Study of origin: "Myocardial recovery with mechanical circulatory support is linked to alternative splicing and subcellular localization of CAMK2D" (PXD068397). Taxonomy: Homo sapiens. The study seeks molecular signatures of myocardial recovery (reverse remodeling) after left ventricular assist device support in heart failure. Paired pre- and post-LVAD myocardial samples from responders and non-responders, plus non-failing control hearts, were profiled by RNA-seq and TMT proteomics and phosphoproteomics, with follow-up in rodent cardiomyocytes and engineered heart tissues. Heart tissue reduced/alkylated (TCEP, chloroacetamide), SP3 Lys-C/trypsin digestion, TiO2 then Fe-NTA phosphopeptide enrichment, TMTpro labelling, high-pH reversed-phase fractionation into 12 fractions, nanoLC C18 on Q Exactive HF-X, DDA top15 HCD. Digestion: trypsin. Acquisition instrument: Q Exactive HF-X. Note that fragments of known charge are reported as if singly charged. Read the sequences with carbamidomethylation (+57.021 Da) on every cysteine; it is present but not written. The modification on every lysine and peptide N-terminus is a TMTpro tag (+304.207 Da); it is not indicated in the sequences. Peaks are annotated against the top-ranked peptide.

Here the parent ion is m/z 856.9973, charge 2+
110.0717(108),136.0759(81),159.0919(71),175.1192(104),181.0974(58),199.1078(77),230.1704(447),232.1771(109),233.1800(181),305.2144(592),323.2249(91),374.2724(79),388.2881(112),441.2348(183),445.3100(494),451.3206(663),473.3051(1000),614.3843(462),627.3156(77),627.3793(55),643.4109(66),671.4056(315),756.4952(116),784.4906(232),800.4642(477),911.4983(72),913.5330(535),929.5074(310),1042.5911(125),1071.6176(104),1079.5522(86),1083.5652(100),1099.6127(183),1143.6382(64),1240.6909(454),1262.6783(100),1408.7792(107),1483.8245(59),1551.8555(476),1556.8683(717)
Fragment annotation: 136.0759 is Imm-Y | 159.0919 is Imm-W | 181.0974 is PT-H2O internal | 199.1078 is PT internal | 305.2144 is intact tag | 374.2724 is a1 | 441.2348 is PTIE internal | 445.3100 is a2 | 451.3206 is y1 | 473.3051 is b2 | 614.3843 is y2 | 627.3156 is PTIEW internal | 643.4109 is a4 | 671.4056 is b4 | 756.4952 is a5 | 784.4906 is b5 | 800.4642 is y3 | 911.4983 is y4-H2O | 913.5330 is b6 | 929.5074 is y4 | 1042.5911 is y5 | 1071.6176 is a7 | 1099.6127 is b7 | 1143.6382 is y6 | 1240.6909 is y7 | 1262.6783 is b8
Best match: PAPTIEWYK, 99%
Chemical formula: C70[13C]14H127N13[15N]4O20; Calculated monoisotopic mass: 1711.9794 Da; Precursor error: +0.4 ppm; Intensity explained: 72%; Species: Homo sapiens; Residues whose order the peaks leave open: P1-A2